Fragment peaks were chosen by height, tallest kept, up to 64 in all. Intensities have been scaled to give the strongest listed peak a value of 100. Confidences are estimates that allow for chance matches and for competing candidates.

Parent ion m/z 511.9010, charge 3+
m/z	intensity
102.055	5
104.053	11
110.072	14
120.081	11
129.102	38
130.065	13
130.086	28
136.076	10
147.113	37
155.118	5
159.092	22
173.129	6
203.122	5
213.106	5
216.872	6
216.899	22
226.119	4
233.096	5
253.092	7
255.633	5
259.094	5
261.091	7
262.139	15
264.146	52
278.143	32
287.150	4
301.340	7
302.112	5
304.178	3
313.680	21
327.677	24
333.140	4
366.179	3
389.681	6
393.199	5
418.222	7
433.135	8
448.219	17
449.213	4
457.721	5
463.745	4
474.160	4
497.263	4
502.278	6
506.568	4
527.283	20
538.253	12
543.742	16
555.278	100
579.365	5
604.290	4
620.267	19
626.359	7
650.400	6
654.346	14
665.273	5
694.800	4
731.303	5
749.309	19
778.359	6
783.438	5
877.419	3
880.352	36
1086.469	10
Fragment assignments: 147.113: y1+ +K, 262.139: y2+ +D, 448.219: y3+ +W, 620.267: y5+ +GD, 749.309: y6+ +E, 880.352: y7+ +M, 304.178: b2+ +FR, 418.222: b3+ +N, 555.278: b4+ +H, 278.143: b4++, 654.346: b5+ +V, 327.677: b5++, 393.199: b6++ +M, 457.721: b7++ +E, 1086.469: b9+ +GD, 543.742: b9++, 129.102: y1-H2O+, 130.086: y1-NH3+, 731.303: y6-H2O+, 287.150: b2-NH3+, 538.253: b4-NH3+, 527.283: a4+, 233.096: internal ME-CO, 261.091: internal ME, 302.112: internal DW, 433.135: internal MEGD, 474.160: internal GDWD, 102.055: Imm-E, 104.053: Imm-M, 110.072: Imm-H, 120.081: Imm-F, 159.092: Imm-W
Top hit: FRNHVMEGDWDK [0.99]
Mods: none | Theoretical neutral mass: 1532.6830 Da | Precursor mass error: -1.2 ppm | Backbone bonds with an ion: 9 of 11 | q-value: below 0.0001 | Stretches of unproven order: F1-R2, G8-D9

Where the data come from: The sample was prepared from Mus musculus. The sample: strain: C57BL/10J; extract: SDS lysate, MED FASP LysC and trypsin digest. Digestion enzyme: trypsin. Spectra were acquired by HCD fragmentation; the instrument was Q Exactive HF.